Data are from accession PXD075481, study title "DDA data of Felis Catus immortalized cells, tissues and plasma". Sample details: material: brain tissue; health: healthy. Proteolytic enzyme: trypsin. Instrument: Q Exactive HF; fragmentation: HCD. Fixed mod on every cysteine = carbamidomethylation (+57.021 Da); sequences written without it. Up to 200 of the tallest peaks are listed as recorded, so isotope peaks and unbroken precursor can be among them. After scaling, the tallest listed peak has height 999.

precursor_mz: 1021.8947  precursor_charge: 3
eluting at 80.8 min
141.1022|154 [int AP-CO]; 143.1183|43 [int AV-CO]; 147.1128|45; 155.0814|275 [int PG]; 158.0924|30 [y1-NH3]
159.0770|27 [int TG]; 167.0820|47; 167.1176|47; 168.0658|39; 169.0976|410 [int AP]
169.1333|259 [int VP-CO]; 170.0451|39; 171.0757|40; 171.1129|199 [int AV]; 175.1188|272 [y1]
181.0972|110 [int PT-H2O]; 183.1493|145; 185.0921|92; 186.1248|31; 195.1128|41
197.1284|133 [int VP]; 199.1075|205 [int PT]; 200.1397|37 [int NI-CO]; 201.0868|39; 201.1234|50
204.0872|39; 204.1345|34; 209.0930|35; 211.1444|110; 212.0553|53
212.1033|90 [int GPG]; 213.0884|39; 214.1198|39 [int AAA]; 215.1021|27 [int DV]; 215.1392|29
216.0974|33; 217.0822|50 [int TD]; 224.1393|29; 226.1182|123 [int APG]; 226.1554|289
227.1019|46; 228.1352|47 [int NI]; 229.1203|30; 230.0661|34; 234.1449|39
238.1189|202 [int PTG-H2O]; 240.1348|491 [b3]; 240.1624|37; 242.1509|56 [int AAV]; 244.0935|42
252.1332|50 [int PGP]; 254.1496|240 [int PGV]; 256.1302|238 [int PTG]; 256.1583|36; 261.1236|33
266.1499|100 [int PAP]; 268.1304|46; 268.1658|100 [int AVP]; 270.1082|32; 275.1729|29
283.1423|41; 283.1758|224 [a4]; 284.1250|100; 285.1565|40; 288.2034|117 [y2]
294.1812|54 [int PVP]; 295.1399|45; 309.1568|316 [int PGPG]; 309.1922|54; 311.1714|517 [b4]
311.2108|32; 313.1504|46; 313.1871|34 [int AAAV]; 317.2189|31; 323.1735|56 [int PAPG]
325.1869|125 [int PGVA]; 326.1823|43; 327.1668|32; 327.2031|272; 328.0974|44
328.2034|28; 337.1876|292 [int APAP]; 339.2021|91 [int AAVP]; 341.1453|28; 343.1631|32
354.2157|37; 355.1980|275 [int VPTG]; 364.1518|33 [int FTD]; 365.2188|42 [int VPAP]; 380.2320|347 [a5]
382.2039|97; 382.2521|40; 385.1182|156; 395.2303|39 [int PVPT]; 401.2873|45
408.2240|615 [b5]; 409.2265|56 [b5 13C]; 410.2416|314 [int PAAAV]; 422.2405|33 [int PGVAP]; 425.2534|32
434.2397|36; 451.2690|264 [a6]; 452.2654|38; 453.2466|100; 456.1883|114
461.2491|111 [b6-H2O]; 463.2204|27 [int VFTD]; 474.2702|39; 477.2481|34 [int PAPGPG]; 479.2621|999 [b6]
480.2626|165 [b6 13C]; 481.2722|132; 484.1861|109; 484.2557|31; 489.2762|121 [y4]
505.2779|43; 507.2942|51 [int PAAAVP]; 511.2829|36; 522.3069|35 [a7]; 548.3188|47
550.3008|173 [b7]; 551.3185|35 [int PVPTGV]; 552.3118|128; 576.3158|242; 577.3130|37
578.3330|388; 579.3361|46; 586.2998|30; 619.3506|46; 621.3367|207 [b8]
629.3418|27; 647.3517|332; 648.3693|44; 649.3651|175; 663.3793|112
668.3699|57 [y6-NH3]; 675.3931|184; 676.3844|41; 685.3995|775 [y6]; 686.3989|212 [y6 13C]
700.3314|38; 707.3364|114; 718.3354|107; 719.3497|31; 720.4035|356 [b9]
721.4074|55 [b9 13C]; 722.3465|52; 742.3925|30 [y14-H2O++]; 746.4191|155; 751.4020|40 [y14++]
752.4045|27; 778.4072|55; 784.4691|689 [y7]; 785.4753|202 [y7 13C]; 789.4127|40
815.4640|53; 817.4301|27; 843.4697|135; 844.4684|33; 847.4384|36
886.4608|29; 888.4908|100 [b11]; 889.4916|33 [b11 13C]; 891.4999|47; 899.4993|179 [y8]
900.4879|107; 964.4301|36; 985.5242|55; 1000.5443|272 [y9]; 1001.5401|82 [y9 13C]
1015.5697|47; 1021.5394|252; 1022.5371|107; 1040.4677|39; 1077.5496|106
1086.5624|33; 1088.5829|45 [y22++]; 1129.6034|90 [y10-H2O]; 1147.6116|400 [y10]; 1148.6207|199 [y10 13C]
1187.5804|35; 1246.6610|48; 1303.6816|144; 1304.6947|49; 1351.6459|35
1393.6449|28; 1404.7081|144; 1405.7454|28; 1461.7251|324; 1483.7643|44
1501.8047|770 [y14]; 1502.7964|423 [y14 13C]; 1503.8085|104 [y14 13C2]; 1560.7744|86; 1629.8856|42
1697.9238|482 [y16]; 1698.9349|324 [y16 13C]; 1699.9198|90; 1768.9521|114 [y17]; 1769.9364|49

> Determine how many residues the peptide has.
It has 33 residues.

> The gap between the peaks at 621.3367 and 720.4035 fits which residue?
The gap comes to 99.0668. The residue that fits is valine (V), residue mass 99.0684.

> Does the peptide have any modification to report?
No, nothing to report.

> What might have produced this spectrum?
AAPAPAAAVPAPGPGVAPVPTGVFTDVPVSNIR [99%]

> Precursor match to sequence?
The m/z calculates to 1021.8924, so the error is +2.3 ppm.

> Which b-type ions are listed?
b3, b4, b5, b6, b7, b8, b9 and b11.

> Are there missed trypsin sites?
Count: 0.